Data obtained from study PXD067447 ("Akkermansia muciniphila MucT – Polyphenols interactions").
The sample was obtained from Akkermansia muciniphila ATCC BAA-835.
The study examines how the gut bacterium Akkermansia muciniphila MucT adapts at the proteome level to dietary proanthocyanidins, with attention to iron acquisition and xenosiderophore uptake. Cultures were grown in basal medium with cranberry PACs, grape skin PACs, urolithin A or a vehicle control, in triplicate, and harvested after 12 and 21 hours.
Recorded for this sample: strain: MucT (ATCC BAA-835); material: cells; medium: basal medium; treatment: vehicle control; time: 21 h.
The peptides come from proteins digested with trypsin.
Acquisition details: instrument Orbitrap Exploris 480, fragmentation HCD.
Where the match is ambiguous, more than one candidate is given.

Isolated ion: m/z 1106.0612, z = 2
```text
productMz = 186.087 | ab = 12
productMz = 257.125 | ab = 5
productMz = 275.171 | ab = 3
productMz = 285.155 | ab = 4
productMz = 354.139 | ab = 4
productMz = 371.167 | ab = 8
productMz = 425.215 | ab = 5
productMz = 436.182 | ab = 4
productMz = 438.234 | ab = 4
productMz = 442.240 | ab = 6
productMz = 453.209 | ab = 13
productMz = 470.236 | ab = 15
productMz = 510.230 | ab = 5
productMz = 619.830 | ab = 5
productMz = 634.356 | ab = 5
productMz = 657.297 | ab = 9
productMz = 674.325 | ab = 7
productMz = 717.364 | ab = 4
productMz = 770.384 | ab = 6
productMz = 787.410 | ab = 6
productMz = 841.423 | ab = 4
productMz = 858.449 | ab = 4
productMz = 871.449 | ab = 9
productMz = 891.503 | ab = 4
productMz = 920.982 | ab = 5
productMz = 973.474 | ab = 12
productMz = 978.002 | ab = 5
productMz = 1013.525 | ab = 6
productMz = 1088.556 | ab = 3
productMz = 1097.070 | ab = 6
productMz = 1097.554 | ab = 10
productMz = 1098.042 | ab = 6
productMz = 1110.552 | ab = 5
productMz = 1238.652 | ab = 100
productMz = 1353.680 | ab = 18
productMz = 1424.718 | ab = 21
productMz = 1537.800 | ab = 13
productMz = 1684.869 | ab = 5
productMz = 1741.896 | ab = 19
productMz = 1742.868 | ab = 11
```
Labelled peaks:
275.17	y3
438.23	y4
634.36	y6
891.50	y8
1238.65	y11
619.83	y11++
1353.68	y12
1424.72	y13
1537.80	y14
1684.87	y15
1741.90	y16
871.45	y16++
920.98	y17++
978.00	y18++
1013.53	y19++
186.09	b2
257.13	b3
371.17	b4
470.24	b5
674.33	b7
787.41	b8
858.45	b9
973.47	b10
354.14	b4-NH3
453.21	b5-NH3
510.23	b6-NH3
657.30	b7-NH3
770.38	b8-NH3
841.42	b9-NH3
442.24	a5
1097.55	p-NH3++
285.16	int. ANV
Call: GQANVGFLADPSYTRPVYGAK
Match confidence: confident, 99%
Other candidates: none
Mods: none | Formula: C100H151N27O30 | Share of listed intensity explained: 89% | Protein: Outer membrane autotransporter barrel domain protein (Amuc_1537, B2ULH1) | Location: 3085-3105 | Organism: Akkermansia muciniphila | Observed mass: 2210.108 Da